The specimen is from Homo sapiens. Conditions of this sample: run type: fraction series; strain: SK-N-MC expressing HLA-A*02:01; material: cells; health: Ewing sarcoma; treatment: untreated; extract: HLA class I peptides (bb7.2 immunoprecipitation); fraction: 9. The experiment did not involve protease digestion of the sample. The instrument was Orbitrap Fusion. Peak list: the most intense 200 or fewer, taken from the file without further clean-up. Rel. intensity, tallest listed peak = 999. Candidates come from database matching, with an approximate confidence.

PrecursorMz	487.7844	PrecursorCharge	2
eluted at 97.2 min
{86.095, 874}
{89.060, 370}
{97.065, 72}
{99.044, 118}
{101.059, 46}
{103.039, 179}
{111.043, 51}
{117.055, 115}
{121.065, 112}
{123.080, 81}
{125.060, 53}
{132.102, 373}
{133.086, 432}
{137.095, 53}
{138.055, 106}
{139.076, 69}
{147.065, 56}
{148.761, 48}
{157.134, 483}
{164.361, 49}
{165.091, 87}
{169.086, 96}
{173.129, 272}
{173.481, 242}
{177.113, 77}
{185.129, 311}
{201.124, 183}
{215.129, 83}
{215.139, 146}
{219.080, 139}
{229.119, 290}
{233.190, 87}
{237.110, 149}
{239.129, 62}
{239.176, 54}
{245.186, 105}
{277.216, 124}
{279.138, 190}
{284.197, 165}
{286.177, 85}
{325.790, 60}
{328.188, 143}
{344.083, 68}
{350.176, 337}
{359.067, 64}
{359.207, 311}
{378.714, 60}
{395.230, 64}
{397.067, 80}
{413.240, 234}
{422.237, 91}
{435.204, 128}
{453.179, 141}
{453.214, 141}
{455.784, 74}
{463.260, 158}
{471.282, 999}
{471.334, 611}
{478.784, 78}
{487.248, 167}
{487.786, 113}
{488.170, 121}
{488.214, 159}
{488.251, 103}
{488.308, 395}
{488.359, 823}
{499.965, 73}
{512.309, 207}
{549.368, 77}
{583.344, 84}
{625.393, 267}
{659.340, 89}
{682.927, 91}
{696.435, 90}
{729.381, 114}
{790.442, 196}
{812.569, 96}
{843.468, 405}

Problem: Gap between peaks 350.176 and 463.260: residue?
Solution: The gap equals 113.084 and corresponds to leucine or isoleucine (L/I), which has a residue mass of 113.084.

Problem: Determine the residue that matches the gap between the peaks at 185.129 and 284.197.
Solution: Gap: 99.068 | Match: valine (V) | Residue mass: 99.068

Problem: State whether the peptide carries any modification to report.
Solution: Yes - oxidation on M8.

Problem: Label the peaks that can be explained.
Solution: {"86.095": "imm L/I", "132.102": "y1", "157.134": "a2", "185.129": "b2", "215.139": "y2-CH4SO", "279.138": "y2", "284.197": "b3", "286.177": "y3-CH4SO", "328.188": "int. VEV", "350.176": "y3", "395.230": "b4-H2O", "413.240": "b4", "455.784": "precursor-CH4SO++", "463.260": "y4", "478.784": "precursor-H2O++", "487.786": "precursor++", "512.309": "b5", "625.393": "b6", "696.435": "b7", "790.442": "y7", "843.468": "b8"}

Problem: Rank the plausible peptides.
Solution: ALVEVIAM(ox)I (firm)

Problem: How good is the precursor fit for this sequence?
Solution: Using the theoretical m/z of 487.7832, one obtains an error of +2.5 ppm.

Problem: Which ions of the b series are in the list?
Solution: b2, b3, b4, b5, b6, b7 and b8.

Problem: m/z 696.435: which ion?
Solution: m/z 696.435 corresponds to b7, i.e. the first 7 residues (ALVEVIA), charge 1+.

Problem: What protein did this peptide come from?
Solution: Cytoplasmic FMR1-interacting protein 1 (CYFIP1, Q7L576), residues 450 to 458.